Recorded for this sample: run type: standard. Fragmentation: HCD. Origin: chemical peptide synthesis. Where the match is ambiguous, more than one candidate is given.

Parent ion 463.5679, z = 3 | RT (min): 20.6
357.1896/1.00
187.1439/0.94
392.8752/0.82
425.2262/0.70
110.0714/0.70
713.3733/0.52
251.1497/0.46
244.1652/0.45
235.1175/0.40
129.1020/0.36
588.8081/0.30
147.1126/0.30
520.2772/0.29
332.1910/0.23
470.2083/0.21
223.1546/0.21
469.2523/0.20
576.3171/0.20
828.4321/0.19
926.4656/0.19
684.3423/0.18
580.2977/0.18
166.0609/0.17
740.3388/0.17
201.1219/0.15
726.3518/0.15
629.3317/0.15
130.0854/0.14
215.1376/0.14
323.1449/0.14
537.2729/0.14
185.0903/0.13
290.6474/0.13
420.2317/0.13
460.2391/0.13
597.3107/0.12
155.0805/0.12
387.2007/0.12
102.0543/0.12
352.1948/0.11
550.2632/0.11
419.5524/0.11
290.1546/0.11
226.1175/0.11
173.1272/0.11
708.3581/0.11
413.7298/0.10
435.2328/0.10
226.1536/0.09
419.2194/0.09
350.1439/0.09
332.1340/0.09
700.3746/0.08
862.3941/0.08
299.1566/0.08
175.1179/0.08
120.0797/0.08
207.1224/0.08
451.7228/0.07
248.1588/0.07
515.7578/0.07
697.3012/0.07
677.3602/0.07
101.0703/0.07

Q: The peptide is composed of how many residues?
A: Residue count: 12.

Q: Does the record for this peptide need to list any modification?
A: No.

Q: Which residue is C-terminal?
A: It is lysine (K).

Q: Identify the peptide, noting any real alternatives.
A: DPHLSLEQHGQK (prob. 0.99)

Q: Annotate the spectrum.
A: Q immonium (101.07), E immonium (102.05), H immonium (110.07), y1-H2O (129.10), y1-NH3 (130.09), y1 (147.11), a2 (185.09), y5-NH3 2+ (290.65), y5 2+ (299.16), QHG internal (323.14), b3-H2O (332.13), y3 (332.19), b3 (350.14), y10 3+ (392.88), y11 3+ (425.23), PHLS internal (435.23), b8-H2O 2+ (451.72), y4 (469.25), y9 2+ (520.28), b5 (550.26), y10-NH3 2+ (580.30), y10 2+ (588.81), y5 (597.31), PHLSLE internal (677.36), y6 (726.35), y8 (926.47)